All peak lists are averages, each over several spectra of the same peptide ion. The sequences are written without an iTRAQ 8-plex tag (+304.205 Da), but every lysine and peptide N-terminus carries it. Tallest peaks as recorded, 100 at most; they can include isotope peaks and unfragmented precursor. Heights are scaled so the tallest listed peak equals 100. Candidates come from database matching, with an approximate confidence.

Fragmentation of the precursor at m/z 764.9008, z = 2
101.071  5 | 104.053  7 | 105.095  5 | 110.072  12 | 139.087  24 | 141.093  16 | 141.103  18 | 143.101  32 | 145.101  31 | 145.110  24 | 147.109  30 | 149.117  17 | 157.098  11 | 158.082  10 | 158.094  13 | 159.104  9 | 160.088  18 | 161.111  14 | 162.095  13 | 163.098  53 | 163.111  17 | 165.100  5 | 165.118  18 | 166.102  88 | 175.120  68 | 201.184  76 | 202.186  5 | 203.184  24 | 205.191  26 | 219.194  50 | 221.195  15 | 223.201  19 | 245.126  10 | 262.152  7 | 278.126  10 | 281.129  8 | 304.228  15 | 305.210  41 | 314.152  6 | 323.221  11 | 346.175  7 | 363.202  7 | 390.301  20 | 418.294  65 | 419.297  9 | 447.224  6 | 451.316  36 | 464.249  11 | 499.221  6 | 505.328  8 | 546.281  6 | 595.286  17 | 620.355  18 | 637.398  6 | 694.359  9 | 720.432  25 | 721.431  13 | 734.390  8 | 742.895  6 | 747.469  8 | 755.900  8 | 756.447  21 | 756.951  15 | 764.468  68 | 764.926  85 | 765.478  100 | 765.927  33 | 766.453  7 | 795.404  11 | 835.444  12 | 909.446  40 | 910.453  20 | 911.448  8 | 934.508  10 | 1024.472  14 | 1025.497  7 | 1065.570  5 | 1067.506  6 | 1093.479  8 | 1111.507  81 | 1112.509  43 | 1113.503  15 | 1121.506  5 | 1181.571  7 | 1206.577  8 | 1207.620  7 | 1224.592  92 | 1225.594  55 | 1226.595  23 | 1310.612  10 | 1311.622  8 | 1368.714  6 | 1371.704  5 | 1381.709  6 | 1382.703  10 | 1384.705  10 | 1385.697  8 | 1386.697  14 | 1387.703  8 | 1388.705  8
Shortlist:
1) ISDNTVMTTSR | very high
Calculated mass: 1527.7870 Da
Matched intensity: 29%
Species: Escherichia coli
Assignments:
104.053	M immonium
158.094	y1-NH3
175.120	y1
245.126	y2-NH3
262.152	y2
305.210	cleaved tag
346.175	y3-NH3
363.202	y3
390.301	a1
418.294	b1
419.297	b1 iso1
447.224	y4-NH3
464.249	y4
505.328	b2
595.286	y5
620.355	b3
694.359	y6
734.390	b4
755.900	precursor-H2O^2+
795.404	y7
835.444	b5
909.446	y8
910.453	y8 iso1
911.448	y8 iso2
934.508	b6
1024.472	y9
1065.570	b7
1093.479	y10-H2O
1111.507	y10
1112.509	y10 iso1
1113.503	y10 iso2

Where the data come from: Species sampled: Escherichia coli. Fragmentation: HCD.